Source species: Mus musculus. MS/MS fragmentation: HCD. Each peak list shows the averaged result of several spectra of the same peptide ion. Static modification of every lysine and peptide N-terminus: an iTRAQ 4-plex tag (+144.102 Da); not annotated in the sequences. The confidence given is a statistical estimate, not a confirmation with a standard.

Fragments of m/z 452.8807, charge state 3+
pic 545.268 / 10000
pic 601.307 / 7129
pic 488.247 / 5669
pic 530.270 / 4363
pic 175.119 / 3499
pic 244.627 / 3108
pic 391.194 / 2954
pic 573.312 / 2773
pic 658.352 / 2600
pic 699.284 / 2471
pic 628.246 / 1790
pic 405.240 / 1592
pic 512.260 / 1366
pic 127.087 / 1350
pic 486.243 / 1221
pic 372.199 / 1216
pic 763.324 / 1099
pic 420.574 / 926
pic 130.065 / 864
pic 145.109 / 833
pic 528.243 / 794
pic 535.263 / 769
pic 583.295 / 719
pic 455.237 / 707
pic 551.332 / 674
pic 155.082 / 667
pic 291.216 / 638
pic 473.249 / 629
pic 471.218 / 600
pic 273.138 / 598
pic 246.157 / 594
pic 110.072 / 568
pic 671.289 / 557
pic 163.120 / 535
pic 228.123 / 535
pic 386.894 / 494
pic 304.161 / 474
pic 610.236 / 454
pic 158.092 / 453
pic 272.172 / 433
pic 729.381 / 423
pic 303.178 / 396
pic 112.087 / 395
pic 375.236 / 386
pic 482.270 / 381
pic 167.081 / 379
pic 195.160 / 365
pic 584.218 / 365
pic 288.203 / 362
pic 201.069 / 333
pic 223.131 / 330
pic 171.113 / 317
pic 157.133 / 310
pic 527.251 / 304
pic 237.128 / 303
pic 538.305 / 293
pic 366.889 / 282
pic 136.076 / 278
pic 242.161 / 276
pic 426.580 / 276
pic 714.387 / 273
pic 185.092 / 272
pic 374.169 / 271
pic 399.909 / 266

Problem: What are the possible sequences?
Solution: {"TGS[Phospho]TGALGPSER": 0.98}

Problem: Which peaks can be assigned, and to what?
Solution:
immonium R-NH3: 112.087
int. GP-CO: 127.087
whole tag: 145.109
int. GP: 155.082
y1-NH3: 158.092
int. PS-H2O: 167.081
int. LG: 171.113
y1: 175.119
int. PS: 185.092
y4 2+: 244.627
b1: 246.157
y5 2+: 273.138
b2: 303.178
y2: 304.161
b3-H3PO4: 372.199
y3-NH3: 374.169
y3: 391.194
y4-NH3: 471.218
b4-H3PO4: 473.249
y4: 488.247
y5-NH3: 528.243
b5-H3PO4: 530.270
y5: 545.268
b6-H3PO4: 601.307
b5-H2O: 610.236
b5: 628.246
y6: 658.352
a6: 671.289
b6: 699.284
b7-H3PO4: 714.387

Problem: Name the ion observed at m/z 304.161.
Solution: That's y2 at m/z 304.161, in other words the last 2 residues (ER), charge 1+.

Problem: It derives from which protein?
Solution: Protein phosphatase 1 regulatory subunit 12C (Ppp1r12c, Q3UMT1), residues 429 to 440.

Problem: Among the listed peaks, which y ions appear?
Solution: y1, y2, y3, y4, y5 and y6.

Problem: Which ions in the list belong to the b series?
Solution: b1, b2, b5 and b6.